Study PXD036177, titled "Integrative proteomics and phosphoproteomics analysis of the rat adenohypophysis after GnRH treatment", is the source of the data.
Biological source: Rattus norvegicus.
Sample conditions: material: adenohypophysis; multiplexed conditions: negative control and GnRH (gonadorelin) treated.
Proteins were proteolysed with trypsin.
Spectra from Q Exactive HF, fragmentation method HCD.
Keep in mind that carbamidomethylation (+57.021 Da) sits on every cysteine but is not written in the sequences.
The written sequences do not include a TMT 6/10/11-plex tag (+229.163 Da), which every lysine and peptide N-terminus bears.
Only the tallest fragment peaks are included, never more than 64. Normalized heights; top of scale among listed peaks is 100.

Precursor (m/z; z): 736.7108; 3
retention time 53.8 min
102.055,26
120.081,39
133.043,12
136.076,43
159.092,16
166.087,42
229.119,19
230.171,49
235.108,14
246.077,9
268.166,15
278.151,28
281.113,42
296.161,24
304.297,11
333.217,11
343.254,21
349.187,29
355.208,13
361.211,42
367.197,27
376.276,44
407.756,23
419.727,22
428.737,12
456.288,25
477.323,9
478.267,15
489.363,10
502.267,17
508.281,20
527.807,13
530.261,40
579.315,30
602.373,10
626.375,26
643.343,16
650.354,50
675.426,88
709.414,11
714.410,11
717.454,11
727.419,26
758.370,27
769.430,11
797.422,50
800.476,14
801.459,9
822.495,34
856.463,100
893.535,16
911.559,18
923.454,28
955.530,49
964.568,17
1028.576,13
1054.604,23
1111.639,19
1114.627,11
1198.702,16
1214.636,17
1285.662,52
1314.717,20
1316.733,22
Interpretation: LPADTEVVCAPPTAYIDF [firm]
Molecular formula: C98[13C]4H155N20[15N]O31S; Theoretical neutral mass: 2207.1023 Da; Precursor error: +3.7 ppm; Share of listed intensity explained: 46%; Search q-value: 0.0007; Observed mass: 2207.111 Da; Termini: one end was not made by the enzyme; Residues the ladder does not order: P2-D4, P11-I16
Assignments:
102.06	immonium E
120.08	immonium F
133.04	immonium C(cam)
136.08	immonium Y
166.09	y1
230.17	intact tag
278.15	int PPT-H2O
281.11	y2
296.16	int PPT
343.25	b1
367.20	int APPT
530.26	int PPTAY
626.38	b4
643.34	int PPTAYI
709.41	b5-H2O
727.42	b5
856.46	b6
923.45	y8
955.53	b7
1054.60	b8
1214.64	b9
1285.66	b10